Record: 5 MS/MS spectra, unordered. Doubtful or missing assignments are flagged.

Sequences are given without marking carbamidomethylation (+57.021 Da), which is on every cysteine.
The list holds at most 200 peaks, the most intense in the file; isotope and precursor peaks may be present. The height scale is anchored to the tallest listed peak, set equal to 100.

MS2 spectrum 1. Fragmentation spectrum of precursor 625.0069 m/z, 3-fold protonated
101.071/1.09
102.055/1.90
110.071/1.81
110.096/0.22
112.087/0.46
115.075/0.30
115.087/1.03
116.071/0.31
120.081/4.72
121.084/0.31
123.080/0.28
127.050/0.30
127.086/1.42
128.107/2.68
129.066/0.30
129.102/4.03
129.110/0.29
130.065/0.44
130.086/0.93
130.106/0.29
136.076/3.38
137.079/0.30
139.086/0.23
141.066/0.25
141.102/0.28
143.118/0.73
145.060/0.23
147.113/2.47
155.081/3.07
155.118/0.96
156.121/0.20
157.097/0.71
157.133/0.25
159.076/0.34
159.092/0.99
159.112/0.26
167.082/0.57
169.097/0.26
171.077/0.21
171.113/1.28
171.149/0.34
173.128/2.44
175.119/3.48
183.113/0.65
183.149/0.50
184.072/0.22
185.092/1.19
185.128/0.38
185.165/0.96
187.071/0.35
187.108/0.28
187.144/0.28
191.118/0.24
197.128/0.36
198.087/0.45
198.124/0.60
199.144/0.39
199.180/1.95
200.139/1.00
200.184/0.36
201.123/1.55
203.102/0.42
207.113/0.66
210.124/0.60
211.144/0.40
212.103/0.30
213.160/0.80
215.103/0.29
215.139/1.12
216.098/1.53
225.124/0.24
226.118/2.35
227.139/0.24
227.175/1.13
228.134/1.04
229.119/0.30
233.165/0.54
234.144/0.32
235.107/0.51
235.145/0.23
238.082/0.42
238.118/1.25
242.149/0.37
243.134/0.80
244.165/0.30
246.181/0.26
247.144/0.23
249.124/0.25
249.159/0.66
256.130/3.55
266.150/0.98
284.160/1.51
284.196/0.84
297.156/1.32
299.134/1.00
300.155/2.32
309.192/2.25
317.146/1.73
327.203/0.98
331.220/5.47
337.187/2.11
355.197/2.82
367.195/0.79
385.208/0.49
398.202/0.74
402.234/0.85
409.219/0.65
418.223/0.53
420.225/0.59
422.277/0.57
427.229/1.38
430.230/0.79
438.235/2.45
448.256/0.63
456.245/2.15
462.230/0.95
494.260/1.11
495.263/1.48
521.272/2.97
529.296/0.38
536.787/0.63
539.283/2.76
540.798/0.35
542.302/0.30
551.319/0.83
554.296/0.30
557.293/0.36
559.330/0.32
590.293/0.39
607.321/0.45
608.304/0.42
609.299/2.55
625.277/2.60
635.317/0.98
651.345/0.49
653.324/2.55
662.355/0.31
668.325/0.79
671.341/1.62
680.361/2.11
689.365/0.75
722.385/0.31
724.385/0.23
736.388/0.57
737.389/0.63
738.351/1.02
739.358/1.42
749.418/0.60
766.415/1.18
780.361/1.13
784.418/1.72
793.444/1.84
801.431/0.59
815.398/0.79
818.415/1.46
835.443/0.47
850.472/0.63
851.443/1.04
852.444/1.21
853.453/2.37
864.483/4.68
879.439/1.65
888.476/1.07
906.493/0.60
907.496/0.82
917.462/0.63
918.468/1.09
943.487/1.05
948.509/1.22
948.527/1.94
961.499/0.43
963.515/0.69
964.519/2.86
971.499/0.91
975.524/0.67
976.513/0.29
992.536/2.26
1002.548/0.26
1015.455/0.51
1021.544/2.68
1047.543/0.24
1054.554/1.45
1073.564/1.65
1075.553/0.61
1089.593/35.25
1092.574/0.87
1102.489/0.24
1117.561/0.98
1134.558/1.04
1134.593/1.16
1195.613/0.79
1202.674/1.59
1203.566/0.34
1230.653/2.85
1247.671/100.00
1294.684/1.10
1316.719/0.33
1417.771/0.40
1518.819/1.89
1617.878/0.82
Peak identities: 147.113 (y(1) +K) | 422.277 (y(3) +FK) | 551.319 (y(4) +E) | 680.361 (y(5) +E) | 793.444 (y(6) +I) | 864.483 (y(7) +A) | 992.536 (y(8) +Q) | 1089.593 (y(9) +P) | 1202.674 (y(10) +I) | 1316.719 (y(11) +N) | 1417.771 (y(12) +T) | 1518.819 (y(13) +T) | 1617.878 (y(14) +V) | 888.476 (y(16)++ +GT) | 155.081 (b(2) +[+26.0157]-AG) | 256.130 (b(3) +T) | 355.197 (b(4) +V) | 456.245 (b(5) +T) | 557.293 (b(6) +T) | 671.341 (b(7) +N) | 784.418 (b(8) +I) | 129.102 (y(1)-H2O) | 130.086 (y(1)-NH3) | 662.355 (y(5)-H2O) | 536.787 (y(9)-NH3++) | 238.118 (b(3)-H2O) | 337.187 (b(4)-H2O) | 438.235 (b(5)-H2O) | 539.283 (b(6)-H2O) | 653.324 (b(7)-H2O) | 766.415 (b(8)-H2O) | 127.086 (a(2)) | 228.134 (a(3)) | 327.203 (a(4)) | 529.296 (a(6)) | 297.156 (int PQA) | 299.134 (int TTN-H2O) | 317.146 (int TTN) | 430.230 (int TTNI) | 668.325 (int PQAIEE) | 101.071 (Q immonium) | 102.055 (E immonium) | 120.081 (F immonium) | 121.084 (F immonium 13C)
Peptide call: [+26.0157]-AGTVTTNIPQAIEEFKK
Confidence in the match: strong, 85%
Bonds covered: 15 of 16
Residues the ladder does not order: F15-K16

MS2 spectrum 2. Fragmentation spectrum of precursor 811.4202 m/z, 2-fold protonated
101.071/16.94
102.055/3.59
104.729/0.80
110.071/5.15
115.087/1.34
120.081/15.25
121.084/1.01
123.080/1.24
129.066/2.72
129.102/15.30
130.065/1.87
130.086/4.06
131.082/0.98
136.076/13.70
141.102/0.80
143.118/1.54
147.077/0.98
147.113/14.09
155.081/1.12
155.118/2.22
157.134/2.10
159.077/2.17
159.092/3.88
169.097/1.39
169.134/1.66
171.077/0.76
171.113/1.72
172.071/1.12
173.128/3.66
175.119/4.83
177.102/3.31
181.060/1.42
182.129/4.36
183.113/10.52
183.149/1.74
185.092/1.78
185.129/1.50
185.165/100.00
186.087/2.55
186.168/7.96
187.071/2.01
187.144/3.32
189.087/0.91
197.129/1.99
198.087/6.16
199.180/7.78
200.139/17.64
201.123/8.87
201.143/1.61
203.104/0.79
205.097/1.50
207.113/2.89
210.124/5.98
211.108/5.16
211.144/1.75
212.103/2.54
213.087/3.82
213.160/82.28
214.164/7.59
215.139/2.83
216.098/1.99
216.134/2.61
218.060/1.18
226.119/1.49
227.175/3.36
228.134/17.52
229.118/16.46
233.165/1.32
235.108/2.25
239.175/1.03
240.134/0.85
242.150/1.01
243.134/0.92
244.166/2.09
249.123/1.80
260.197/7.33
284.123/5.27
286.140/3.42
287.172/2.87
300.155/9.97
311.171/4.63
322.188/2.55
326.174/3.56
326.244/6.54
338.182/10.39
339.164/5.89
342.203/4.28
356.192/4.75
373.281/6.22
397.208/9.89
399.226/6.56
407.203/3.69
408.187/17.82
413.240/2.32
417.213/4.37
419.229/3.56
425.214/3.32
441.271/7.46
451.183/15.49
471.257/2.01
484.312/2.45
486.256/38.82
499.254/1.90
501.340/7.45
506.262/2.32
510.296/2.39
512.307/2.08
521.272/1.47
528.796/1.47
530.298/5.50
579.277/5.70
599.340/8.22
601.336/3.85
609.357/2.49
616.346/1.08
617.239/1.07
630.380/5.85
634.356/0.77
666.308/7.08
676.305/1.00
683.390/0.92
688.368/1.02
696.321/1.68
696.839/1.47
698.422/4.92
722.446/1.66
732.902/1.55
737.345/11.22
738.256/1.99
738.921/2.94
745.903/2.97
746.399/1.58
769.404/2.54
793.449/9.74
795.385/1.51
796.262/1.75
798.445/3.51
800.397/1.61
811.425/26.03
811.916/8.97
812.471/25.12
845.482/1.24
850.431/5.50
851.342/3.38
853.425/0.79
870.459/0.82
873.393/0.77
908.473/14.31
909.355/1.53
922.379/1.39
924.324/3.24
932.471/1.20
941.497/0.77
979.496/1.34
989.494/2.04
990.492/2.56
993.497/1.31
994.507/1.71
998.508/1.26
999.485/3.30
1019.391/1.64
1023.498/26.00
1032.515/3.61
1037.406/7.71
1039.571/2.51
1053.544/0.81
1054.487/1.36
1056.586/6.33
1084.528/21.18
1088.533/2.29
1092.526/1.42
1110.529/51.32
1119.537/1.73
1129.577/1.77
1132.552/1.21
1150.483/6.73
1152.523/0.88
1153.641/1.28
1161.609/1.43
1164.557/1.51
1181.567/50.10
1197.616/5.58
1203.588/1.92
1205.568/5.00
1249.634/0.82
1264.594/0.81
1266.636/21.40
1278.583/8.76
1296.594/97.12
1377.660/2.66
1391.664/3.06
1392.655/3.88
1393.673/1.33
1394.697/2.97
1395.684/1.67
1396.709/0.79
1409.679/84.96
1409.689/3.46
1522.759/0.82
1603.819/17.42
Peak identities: -
Peptide call: not identified

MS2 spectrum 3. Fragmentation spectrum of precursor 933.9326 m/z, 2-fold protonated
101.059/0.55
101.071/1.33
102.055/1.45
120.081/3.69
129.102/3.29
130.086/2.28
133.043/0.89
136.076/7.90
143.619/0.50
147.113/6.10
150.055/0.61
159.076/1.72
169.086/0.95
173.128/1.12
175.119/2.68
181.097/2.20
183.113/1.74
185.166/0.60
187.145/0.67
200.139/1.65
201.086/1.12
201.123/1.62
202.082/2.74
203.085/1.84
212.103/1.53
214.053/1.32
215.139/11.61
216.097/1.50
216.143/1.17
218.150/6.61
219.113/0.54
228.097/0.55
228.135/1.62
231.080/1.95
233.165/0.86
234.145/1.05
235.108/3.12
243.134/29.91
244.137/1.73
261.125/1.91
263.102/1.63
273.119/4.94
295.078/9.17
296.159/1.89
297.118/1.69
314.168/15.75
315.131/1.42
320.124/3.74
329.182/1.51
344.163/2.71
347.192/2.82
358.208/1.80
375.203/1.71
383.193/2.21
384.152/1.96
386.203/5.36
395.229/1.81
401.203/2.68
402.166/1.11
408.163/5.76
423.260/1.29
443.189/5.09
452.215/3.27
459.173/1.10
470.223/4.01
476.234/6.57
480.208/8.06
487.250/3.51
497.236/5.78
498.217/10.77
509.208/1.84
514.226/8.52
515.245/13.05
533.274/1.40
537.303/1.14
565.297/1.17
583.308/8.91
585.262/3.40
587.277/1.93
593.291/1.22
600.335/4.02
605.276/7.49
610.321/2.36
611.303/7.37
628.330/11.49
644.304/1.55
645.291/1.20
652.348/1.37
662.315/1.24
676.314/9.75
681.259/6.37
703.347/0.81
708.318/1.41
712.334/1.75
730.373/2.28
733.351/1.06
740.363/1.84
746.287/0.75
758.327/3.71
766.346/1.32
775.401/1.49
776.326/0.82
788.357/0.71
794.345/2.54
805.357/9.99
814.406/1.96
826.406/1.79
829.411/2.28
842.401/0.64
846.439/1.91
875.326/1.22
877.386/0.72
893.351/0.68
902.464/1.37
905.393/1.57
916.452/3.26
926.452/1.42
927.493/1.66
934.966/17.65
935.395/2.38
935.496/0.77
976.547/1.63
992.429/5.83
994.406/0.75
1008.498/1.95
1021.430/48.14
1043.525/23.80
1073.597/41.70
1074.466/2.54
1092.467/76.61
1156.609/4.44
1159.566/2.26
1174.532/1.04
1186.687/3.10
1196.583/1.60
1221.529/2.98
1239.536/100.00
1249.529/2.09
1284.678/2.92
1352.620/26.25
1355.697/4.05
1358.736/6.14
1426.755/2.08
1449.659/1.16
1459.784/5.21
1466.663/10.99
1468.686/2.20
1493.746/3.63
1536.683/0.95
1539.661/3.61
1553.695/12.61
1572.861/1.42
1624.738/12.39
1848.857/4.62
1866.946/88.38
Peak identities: 147.113 (y(1) +K) | 218.150 (y(2) +A) | 347.192 (y(3) +Q[+0.9840]) | 476.234 (y(4) +E) | 605.276 (y(5) +E) | 676.314 (y(6) +A) | 805.357 (y(7) +E) | 1021.430 (y(9) +SE) | 1092.467 (y(10) +A) | 1239.536 (y(11) +F) | 1352.620 (y(12) +L) | 1466.663 (y(13) +N) | 1553.695 (y(14) +S) | 1624.738 (y(15) +A) | 877.386 (y(16)++ +E) | 243.134 (b(2) +LE) | 314.168 (b(3) +A) | 401.203 (b(4) +S) | 515.245 (b(5) +N) | 628.330 (b(6) +L) | 775.401 (b(7) +F) | 846.439 (b(8) +A) | 129.102 (y(1)-H2O) | 130.086 (y(1)-NH3) | 200.139 (y(2)-H2O) | 201.123 (y(2)-NH3) | 329.182 (y(3)-H2O) | 1074.466 (y(10)-H2O) | 1221.529 (y(11)-H2O) | 296.159 (b(3)-H2O) | 383.193 (b(4)-H2O) | 497.236 (b(5)-H2O) | 498.217 (b(5)-NH3) | 610.321 (b(6)-H2O) | 611.303 (b(6)-NH3) | 829.411 (b(8)-NH3) | 1174.532 (b(11)-NH3) | 215.139 (a(2)) | 487.250 (a(5)) | 600.335 (a(6)) | 159.076 (int AS) | 201.086 (int EA) | 202.082 (int SN) | 219.113 (int FA) | 228.135 (int NL) | 273.119 (int ASN) | 375.203 (int NLF) | 386.203 (int ASNL) | 459.173 (int EEAE) | 102.055 (E immonium) | 120.081 (F immonium) | 216.143 (a(2) 13C) | 244.137 (b(2) 13C)
Peptide call: LEASNLFASEEAEEQ[+0.9840]AK
Confidence in the match: very strong, 99%
Bonds covered: 15 of 16
Residues the ladder does not order: S9-E10

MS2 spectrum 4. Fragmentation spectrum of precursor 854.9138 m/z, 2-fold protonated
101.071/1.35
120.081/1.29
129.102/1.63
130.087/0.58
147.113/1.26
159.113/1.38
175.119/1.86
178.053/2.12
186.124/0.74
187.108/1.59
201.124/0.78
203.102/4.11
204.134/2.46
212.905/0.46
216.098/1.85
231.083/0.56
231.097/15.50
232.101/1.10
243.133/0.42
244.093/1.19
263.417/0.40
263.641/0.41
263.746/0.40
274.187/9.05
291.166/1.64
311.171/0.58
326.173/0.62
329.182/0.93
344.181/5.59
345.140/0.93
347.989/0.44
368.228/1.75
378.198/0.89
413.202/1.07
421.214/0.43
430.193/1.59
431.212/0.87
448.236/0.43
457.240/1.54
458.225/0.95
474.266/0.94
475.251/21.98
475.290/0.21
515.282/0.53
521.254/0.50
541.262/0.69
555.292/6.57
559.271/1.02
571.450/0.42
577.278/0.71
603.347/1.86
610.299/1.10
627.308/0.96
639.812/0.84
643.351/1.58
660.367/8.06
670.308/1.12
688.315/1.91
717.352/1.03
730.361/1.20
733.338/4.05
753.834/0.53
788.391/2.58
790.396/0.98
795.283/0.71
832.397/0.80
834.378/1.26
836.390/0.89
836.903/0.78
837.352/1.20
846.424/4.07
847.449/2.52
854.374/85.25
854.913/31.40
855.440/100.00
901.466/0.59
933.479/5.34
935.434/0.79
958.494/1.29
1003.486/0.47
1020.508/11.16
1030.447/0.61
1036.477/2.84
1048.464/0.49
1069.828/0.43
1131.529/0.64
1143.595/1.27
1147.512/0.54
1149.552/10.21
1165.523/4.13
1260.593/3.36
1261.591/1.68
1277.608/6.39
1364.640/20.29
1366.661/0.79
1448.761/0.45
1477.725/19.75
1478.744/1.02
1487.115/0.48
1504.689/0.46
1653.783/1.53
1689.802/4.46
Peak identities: 147.113 (y(1) +K) | 204.134 (y(2) +G) | 291.166 (y(3) +S) | 378.198 (y(4) +S) | 475.251 (y(5) +P) | 603.347 (y(6) +K) | 660.367 (y(7) +G) | 933.479 (y(9) +SW) | 1020.508 (y(10) +S) | 1149.552 (y(11) +E) | 1277.608 (y(12) +Q) | 1364.640 (y(13) +S) | 1477.725 (y(14) +L) | 231.097 (b(2) +TE) | 344.181 (b(3) +L) | 431.212 (b(4) +S) | 559.271 (b(5) +Q) | 688.315 (b(6) +E) | 1048.464 (b(9) +SSW) | 1504.689 (b(14)) | 129.102 (y(1)-H2O) | 130.087 (y(1)-NH3) | 186.124 (y(2)-H2O) | 187.108 (y(2)-NH3) | 457.240 (y(5)-H2O) | 458.225 (y(5)-NH3) | 1003.486 (y(10)-NH3) | 1260.593 (y(12)-NH3) | 730.361 (y(14)-H2O++) | 326.173 (b(3)-H2O) | 413.202 (b(4)-H2O) | 541.262 (b(5)-H2O) | 670.308 (b(6)-H2O) | 1030.447 (b(9)-H2O) | 203.102 (a(2)) | 201.124 (int LS) | 216.098 (int SQ) | 243.133 (int EL) | 311.171 (int LSQ-H2O) | 329.182 (int LSQ) | 345.140 (int SQE) | 101.071 (Q immonium) | 232.101 (b(2) 13C) | 1261.591 (y(12)-NH3 13C)
Peptide call: TELSQESSWGKPSSGK isolated at M+1
Confidence in the match: very strong, 99%
Bonds covered: 13 of 15
Residues the ladder does not order: T1-E2, S8-W9

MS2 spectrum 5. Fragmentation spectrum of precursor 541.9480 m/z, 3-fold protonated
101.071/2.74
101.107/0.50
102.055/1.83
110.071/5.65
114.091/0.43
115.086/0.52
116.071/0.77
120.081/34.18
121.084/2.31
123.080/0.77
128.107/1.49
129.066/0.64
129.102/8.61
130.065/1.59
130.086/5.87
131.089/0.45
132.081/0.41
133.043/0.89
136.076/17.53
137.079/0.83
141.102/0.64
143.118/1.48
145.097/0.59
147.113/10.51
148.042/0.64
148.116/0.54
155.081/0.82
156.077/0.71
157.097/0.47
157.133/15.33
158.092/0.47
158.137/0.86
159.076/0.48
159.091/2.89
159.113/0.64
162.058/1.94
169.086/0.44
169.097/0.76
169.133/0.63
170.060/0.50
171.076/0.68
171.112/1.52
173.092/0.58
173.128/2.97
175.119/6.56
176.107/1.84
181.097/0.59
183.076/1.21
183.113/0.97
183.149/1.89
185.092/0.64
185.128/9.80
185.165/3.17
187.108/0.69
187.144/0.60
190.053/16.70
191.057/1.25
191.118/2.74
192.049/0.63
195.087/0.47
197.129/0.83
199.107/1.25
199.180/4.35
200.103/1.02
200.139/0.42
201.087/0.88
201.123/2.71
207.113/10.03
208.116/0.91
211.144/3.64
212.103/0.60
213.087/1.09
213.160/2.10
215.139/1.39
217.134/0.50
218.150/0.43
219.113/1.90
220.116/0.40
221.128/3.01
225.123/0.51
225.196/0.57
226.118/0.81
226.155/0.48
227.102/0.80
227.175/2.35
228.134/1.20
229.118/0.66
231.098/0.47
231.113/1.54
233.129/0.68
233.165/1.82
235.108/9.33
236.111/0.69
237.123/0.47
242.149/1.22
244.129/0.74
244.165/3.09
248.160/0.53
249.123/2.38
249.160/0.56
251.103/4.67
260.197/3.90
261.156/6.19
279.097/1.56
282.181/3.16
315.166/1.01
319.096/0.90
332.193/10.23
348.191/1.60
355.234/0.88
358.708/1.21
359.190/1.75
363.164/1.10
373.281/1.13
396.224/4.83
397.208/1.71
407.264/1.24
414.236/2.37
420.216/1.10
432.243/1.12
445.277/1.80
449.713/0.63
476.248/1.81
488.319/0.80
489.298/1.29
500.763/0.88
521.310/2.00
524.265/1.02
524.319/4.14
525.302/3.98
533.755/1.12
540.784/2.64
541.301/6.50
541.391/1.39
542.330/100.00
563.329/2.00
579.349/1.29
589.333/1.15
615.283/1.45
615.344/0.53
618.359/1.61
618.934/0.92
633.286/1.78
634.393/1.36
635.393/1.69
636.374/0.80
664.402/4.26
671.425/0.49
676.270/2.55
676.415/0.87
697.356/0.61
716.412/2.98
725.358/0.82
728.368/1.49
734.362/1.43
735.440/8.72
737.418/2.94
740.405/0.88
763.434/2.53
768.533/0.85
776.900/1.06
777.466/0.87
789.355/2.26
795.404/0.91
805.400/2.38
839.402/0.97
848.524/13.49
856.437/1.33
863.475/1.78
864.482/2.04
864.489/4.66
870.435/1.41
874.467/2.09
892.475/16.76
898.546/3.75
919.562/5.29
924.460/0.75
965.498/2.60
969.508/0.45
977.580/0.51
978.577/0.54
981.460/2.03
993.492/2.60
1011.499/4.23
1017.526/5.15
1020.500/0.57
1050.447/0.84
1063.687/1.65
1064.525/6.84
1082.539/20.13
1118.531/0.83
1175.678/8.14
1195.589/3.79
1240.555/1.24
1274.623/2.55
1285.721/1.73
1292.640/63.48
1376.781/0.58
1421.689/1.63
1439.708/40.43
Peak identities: -
Peptide call: unassigned

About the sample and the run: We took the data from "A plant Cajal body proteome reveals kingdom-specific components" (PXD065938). In terms of species, the sample is from Nicotiana benthamiana. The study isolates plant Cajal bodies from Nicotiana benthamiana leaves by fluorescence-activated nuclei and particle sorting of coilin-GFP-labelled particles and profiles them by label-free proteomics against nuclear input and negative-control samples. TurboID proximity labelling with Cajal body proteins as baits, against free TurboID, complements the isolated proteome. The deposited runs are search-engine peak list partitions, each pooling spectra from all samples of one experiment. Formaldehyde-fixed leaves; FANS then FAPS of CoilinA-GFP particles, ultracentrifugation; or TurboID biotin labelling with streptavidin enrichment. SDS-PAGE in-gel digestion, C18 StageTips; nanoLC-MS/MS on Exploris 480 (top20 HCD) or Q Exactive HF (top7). The digesting enzyme was trypsin. Fragment peaks have been charge-reduced to 1+ wherever their charge could be determined.